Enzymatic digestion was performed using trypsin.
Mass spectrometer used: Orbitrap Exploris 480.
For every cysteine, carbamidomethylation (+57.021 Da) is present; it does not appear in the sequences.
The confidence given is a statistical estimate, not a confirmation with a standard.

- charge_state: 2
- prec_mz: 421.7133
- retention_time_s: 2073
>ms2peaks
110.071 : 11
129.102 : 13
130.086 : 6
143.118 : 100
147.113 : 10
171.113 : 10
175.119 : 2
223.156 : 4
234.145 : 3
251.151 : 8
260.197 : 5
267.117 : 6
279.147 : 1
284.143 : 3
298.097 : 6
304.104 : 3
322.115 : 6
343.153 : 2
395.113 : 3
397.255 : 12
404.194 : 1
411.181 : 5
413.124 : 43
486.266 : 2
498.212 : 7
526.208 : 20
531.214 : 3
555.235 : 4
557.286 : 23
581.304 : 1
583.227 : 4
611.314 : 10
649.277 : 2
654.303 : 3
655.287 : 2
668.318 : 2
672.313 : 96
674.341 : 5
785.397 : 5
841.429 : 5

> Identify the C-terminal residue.
K = lysine.

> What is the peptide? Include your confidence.
GIDCHIK (0.99)

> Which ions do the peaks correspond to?
110.071 = immonium H; 129.102 = y1-18; 130.086 = y1-17; 143.118 = a2; 147.113 = y1; 171.113 = b2; 223.156 = int. HI-28; 251.151 = int. HI; 260.197 = y2; 279.147 = y4^2; 298.097 = int. CH; 397.255 = y3; 411.181 = int. CHI; 413.124 = int. DCH; 526.208 = int. IDCH; 555.235 = a5; 557.286 = y4; 583.227 = b5; 654.303 = y5-18; 655.287 = y5-17; 672.313 = y5; 785.397 = y6

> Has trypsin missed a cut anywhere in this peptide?
It has none.

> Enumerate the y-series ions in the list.
y1, y2, y3, y4, y5 and y6.

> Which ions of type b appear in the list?
b2 and b5.

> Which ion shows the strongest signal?
The signal at m/z 143.118 corresponds to a2, namely the first 2 residues (GI), charge 1+, minus CO.